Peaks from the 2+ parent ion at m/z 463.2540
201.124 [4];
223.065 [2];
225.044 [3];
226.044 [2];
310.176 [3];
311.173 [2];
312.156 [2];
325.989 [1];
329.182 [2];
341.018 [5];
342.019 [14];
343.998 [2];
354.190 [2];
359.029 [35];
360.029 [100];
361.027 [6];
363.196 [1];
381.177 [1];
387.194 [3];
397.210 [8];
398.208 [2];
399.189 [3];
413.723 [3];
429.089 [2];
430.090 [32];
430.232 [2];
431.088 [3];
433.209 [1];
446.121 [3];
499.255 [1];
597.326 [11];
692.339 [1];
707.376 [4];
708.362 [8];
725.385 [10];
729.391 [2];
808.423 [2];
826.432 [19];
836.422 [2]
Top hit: VTQK[+72.0211]SYK
Confidence: likely
Peak labels: 310.176 = y2+ | 397.210 = y3+ | 597.326 = y4+ | 725.385 = y5+ | 363.196 = y5++ | 826.432 = y6+ | 413.723 = y6++ | 201.124 = b2+ | 329.182 = b3+ | 707.376 = y5-H2O+ | 708.362 = y5-NH3+ | 354.190 = y5-H2O++ | 808.423 = y6-H2O+ | 311.173 = b3-H2O+ | 312.156 = b3-NH3+ | 430.232 = internal TQK[+72.0211]

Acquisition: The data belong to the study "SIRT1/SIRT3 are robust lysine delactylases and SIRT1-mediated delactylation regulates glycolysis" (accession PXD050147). The sample was prepared from Homo sapiens. HepG2 cell lysates were digested in solution with trypsin. Peptides were enriched with pan anti-Kla or pan anti-Kac antibody beads in NETN buffer, eluted with 0.1% TFA, and analysed label-free on a Q Exactive HF. The peptides result from digestion with trypsin. MS/MS on Q Exactive HF, fragmentation by HCD.